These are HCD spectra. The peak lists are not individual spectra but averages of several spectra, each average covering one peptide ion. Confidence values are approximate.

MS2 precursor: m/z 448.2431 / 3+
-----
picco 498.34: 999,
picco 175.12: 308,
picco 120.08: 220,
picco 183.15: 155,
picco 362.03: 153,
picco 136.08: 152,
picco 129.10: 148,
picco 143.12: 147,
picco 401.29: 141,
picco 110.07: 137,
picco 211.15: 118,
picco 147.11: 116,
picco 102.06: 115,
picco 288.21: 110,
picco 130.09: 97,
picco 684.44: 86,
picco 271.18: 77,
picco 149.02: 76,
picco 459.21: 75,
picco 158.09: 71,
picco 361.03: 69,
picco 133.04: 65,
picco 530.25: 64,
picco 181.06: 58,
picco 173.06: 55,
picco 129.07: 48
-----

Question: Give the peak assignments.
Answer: y4 498.34, y1 175.12, PL-CO internal 183.15, a2 143.12, y3 401.29, PL internal 211.15, immonium E 102.06, y2 288.21, y6 684.44, y2-NH3 271.18, b5 459.21, y1-NH3 158.09, immonium C(cam) 133.04, b6 530.25, GA internal 129.07

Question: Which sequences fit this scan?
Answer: VAC[Carbamidomethyl]GAAESVPLIR - almost certain, 99%